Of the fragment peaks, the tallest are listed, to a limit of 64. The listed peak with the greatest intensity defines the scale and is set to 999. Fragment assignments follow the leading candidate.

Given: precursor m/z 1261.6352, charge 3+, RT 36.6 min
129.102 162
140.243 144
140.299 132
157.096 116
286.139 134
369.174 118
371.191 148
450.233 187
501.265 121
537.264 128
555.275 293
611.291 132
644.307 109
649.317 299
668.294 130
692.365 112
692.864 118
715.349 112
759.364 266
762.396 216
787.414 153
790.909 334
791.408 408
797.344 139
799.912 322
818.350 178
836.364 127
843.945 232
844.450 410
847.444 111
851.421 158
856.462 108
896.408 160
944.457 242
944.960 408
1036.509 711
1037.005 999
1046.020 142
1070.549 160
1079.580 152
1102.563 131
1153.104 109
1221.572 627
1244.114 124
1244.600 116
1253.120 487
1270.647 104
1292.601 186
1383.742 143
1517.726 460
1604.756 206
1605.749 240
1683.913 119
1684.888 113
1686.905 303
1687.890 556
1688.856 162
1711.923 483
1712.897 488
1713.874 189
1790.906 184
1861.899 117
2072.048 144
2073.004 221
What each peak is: 129.102 -> a2, 157.096 -> b2, 286.139 -> b3, 369.174 -> internal PSPS, 371.191 -> internal SPSV, 555.275 -> internal PSPSVS, 611.291 -> y10 2+, 668.294 -> y5, 692.365 -> b13 2+, 692.864 -> b13 2+ iso1, 759.364 -> y14 2+, 787.414 -> b7, 790.909 -> b15-H2O 2+, 791.408 -> b15-NH3 2+, 797.344 -> y6, 799.912 -> b15 2+, 847.444 -> b16-H2O 2+, 856.462 -> b16 2+, 896.408 -> y7, 944.457 -> y18 2+, 944.960 -> y18 2+ iso1, 1036.509 -> y20 2+, 1037.005 -> y20 2+ iso1, 1221.572 -> y10, 1270.647 -> b12, 1292.601 -> y11, 1383.742 -> b13, 1517.726 -> y14, 1604.756 -> y15, 1605.749 -> y15 iso1, 1683.913 -> a16, 1711.923 -> b16
Matches:
1) GVEFPTRPGESLINTIPSPSVSPGAAPEVVESNYER: very likely, 90%
Mods: none
Precursor mass error: +1.0 ppm
Matched intensity: 57%
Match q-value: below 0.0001
Protein match: Tetratricopeptide TPR_2 repeat protein (Amuc_1943, B2UNP0)
Location: 151-186
Species: Akkermansia muciniphila
Observed mass: 3781.884 Da
Probably co-isolated: MSTLGTAACPPYHIAFVIGGTSAEK (2+, m/z 1261.63): 649.317 -> y7, 762.396 -> y8, 836.364 -> b9, 1079.580 -> y11

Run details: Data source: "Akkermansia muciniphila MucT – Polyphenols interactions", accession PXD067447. organism=Akkermansia muciniphila ATCC BAA-835. Conditions of this sample: strain: MucT (ATCC BAA-835); material: cells; medium: basal medium; treatment: vehicle control; time: 12 h. Proteins were digested with trypsin. Instrument: Orbitrap Exploris 480 (fragmentation by HCD).